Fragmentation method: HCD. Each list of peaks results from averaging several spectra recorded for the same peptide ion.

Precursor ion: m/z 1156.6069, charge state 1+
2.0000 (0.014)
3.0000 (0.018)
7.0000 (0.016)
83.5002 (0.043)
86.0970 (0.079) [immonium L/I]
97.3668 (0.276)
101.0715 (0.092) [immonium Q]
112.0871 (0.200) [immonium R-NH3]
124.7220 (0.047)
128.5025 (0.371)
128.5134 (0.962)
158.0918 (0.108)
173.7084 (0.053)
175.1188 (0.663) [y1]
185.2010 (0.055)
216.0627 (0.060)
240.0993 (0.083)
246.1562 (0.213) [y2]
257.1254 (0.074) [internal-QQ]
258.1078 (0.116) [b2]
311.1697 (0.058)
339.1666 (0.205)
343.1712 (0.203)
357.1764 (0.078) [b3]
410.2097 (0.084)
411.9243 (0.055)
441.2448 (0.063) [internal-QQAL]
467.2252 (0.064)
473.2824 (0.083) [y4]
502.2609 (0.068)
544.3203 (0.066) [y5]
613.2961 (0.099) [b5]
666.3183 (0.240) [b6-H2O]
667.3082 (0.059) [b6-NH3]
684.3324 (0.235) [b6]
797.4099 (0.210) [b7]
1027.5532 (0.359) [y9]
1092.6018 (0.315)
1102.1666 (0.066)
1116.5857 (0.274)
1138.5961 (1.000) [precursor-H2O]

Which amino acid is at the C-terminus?
Arginine (R)

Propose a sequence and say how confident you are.
EQVQQALNAR
Probability correct: 0.99

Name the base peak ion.
m/z 1138.5961: precursor-H2O, the whole peptide after loss of water.

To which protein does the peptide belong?
Phenylalanine--tRNA ligase alpha subunit (pheS, P08312), residues 65 to 74.

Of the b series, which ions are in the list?
b2, b3, b5, b6 and b7.

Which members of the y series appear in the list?
y1, y2, y4, y5 and y9.